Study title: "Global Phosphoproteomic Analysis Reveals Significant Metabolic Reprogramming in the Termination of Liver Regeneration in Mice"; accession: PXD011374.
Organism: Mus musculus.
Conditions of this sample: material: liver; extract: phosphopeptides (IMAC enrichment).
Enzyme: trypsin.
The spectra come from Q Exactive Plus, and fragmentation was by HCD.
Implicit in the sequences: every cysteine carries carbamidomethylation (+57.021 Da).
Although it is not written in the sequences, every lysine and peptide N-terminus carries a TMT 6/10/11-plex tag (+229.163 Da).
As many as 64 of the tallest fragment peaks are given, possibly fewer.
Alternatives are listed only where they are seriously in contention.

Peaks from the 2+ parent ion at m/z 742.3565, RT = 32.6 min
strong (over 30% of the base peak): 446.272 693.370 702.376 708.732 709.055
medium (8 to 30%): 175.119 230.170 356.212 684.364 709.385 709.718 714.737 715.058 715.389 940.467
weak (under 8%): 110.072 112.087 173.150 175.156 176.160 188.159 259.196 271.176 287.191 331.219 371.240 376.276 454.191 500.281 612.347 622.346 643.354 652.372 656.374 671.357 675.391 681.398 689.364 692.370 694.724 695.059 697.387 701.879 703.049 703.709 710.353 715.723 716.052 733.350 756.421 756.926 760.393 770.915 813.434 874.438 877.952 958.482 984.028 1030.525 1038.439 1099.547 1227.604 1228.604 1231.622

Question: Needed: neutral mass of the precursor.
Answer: In daltons, 1482.698, from (m/z − 1.00728) × 2.

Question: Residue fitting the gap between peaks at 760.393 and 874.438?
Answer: Gap of 114.045 observed, consistent with residue mass 114.043 for asparagine (N).

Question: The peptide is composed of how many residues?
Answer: 13 residues.

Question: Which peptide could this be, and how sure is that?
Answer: GS(ph)GVNAAGDGTIR (confidence 0.99)

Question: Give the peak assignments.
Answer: imm R-NH3 (112.087) | y1 (175.119) | whole tag (230.170) | a1 (259.196) | y2-NH3 (271.176) | b1 (287.191) | b2-H3PO4 (356.212) | y3-H2O (371.240) | y4 (446.272) | b2 (454.191) | y7 (689.364) | parent-H3PO4++ (693.370) | b6-H3PO4 (697.387) | parent-H2O++ (733.350) | y8 (760.393) | y9 (874.438) | b9-H3PO4 (940.467) | y11 (1030.525) | b9 (1038.439) | y12-H3PO4 (1099.547)

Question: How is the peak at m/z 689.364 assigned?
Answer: The m/z 689.364 peak is y7, meaning the last 7 residues (AGDGTIR), charge 1+.

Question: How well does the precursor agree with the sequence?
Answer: Theory gives m/z 742.3588; the error is then -3.1 ppm.